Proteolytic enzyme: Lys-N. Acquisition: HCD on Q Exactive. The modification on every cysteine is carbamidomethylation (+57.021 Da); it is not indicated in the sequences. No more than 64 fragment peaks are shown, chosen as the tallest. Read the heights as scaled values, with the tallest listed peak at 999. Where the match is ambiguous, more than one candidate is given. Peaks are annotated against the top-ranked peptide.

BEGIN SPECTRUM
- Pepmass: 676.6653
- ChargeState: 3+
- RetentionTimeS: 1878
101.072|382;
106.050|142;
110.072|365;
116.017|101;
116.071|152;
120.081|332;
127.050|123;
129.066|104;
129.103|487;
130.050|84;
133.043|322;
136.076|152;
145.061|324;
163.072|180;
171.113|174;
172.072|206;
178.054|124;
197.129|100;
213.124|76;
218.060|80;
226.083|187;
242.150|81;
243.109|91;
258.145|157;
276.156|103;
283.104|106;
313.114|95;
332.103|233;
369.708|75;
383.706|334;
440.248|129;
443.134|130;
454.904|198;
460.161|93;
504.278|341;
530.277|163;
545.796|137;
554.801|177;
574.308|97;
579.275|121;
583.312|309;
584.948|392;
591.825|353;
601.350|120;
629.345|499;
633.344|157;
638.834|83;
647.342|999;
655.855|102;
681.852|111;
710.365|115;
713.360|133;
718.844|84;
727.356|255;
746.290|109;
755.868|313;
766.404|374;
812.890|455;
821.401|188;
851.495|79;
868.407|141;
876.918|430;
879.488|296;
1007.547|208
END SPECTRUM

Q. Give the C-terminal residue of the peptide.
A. S (serine).

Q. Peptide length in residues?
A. Residue count: 18.

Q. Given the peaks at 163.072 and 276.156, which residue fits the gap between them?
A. Gap: 113.084 | Match: leucine or isoleucine (L/I) | Residue mass: 113.084

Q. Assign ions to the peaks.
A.
106.050	y1+ +S
163.072	y2+ +G
276.156	y3+ +I
530.277	b4+
629.345	b5+ +V
766.404	b6+ +H
383.706	b6++
879.488	b7+ +L
440.248	b7++
1007.547	b8+ +Q
504.278	b8++
554.801	b9++ +T
583.312	b10++ +G
647.342	b11++ +Q
727.356	b12++ +C
755.868	b13++ +G
812.890	b14++ +N
876.918	b15++ +Q
145.061	y2-H2O+
258.145	y3-H2O+
545.796	b9-H2O++
574.308	b10-H2O++
638.834	b11-NH3++
718.844	b12-NH3++
868.407	b15-NH3++
601.350	a5+
851.495	a7+
171.113	int. IG
172.072	int. GN
218.060	int. CG
242.150	int. LQ
243.109	int. NQ
332.103	int. CGN
460.161	int. QCGN
101.072	Q immonium
110.072	H immonium
133.043	C(cam) immonium

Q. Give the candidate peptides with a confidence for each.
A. MREIVHLQTGQCGNQIGS
Probability correct: 99%

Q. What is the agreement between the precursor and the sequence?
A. Expected m/z 676.6632; deviation +3.1 ppm.